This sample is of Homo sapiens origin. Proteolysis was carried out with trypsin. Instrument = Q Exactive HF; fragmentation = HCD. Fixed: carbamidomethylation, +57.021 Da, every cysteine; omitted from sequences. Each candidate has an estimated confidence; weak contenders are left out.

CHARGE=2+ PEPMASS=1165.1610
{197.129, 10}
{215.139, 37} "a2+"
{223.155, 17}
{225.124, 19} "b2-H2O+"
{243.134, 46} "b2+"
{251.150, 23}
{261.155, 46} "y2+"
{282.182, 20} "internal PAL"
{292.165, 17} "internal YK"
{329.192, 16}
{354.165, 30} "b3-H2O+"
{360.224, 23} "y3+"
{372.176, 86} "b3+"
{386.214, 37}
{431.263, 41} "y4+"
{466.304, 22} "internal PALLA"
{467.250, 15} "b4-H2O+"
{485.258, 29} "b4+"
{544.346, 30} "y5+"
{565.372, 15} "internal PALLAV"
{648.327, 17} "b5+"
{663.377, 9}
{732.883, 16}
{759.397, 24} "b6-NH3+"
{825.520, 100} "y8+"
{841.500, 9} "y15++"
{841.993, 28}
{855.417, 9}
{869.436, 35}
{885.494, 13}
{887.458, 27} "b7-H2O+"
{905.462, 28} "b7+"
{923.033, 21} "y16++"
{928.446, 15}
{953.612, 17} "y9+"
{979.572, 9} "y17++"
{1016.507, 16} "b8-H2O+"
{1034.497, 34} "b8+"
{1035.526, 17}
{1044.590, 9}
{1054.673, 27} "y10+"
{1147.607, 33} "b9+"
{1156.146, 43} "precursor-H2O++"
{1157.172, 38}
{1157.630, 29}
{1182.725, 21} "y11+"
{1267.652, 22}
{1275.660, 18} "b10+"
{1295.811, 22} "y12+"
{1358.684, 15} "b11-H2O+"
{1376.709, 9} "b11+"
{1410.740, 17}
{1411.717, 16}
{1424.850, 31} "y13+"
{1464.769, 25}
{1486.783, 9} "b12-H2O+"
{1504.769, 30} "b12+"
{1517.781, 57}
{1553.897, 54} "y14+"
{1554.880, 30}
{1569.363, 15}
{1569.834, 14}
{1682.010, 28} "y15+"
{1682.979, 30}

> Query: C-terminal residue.
K = lysine.

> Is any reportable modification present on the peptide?
No, none.

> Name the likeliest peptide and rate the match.
ELELYKEELQTKPALLAVNK (very strong, 99%)

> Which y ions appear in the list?
y2, y3, y4, y5, y8, y9, y10, y11, y12, y13, y14, y15, y16 and y17.

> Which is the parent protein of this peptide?
GTP-binding protein 10 (GTPBP10, A4D1E9), residues 260 to 279.